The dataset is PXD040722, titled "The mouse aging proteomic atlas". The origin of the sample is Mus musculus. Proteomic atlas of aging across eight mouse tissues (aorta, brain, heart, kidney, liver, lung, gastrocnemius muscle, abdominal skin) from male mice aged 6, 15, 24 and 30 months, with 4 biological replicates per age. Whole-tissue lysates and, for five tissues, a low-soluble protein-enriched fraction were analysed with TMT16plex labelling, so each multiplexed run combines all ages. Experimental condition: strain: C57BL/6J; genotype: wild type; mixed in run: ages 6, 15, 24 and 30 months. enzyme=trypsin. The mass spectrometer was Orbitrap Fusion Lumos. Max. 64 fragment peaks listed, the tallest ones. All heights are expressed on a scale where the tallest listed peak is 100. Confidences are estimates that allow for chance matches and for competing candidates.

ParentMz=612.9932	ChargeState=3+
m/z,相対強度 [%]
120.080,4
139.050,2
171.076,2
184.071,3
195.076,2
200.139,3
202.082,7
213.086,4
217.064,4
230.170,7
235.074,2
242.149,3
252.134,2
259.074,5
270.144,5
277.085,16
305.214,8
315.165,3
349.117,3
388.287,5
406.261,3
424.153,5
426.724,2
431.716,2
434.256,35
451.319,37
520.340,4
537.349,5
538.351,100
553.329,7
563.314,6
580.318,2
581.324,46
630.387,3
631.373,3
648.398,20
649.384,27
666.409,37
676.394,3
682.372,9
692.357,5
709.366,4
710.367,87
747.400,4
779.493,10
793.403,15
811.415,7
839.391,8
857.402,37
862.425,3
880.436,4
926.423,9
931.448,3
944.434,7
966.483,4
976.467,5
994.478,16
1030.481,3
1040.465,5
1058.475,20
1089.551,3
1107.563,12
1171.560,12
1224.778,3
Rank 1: (+304.21)-EFEM(+15.99)SNLQSK(+304.21) (confidence 0.99)
PTMs: a TMTpro tag on the N-terminus, oxidation on M4 and a TMTpro tag on K10
Calculated mass: 1835.9584 Da
Mass error: -0.4 ppm
Matched intensity: 88%
Order not fixed by the main ion series: none
Marked peaks: 120.080 (imm. F); 184.071 (internal SN-18); 202.082 (internal SN); 217.064 (internal M(+15.99)S-18); 235.074 (internal M(+15.99)S); 242.149 (internal LQ); 259.074 (internal EM(+15.99)-18); 277.085 (internal EM(+15.99)); 305.214 (intact tag); 315.165 (internal SNL); 349.117 (internal M(+15.99)SN); 406.261 (a1); 424.153 (internal FEM(+15.99)); 434.256 (b1); 451.319 (y1); 520.340 (y2-18); 538.351 (y2); 553.329 (a2); 563.314 (b2-18); 581.324 (b2); 648.398 (y3-18); 649.384 (y3-17); 666.409 (y3); 682.372 (a3); 692.357 (b3-18); 710.367 (b3); 779.493 (y4); 793.403 (b4-64); 839.391 (b4-18); 857.402 (b4); 880.436 (b5-64); 926.423 (b5-18); 944.434 (b5); 994.478 (b6-64); 1030.481 (a6); 1040.465 (b6-18); 1058.475 (b6); 1107.563 (b7-64); 1171.560 (b7)